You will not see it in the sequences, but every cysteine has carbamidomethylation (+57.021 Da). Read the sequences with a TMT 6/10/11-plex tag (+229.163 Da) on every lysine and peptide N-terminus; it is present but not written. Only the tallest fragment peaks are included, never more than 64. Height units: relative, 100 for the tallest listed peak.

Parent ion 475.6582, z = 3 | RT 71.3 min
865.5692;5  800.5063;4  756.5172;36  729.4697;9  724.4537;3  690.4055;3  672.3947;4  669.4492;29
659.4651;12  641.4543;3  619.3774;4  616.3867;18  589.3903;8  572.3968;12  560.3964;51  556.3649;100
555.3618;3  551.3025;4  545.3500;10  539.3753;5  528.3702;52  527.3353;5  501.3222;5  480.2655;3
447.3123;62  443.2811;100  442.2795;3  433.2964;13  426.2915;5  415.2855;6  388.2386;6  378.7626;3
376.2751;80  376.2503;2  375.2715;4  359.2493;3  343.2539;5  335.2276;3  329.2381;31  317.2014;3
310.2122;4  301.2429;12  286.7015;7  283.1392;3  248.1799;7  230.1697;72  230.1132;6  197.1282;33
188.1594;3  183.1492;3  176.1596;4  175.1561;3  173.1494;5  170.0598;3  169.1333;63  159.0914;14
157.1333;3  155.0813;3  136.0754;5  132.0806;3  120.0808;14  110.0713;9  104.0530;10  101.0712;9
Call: VNIIPVIAK - moderate; VNIIPVLAK - very weak
Measured neutral mass: 1423.953 Da
Identified fragments under the best match: 169.1333 [internal-PV-CO], 197.1282 [internal-PV], 230.1697 [cleaved tag], 301.2429 [a1], 310.2122 [internal-IPV], 329.2381 [b1], 359.2493 [y1-NH3], 376.2751 [y1], 378.7626 [y5++], 415.2855 [a2], 443.2811 [b2], 447.3123 [y2], 528.3702 [a3], 556.3649 [b3], 560.3964 [y3], 641.4543 [y4-H2O], 659.4651 [y4], 669.4492 [b4], 756.5172 [y5], 865.5692 [b6]

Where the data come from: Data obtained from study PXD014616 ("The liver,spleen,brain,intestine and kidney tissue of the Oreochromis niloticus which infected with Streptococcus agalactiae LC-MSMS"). Derived from Oreochromis niloticus niloticus. The proteins underwent trypsin digestion. Fragmentation by HCD; spectra measured on Q Exactive.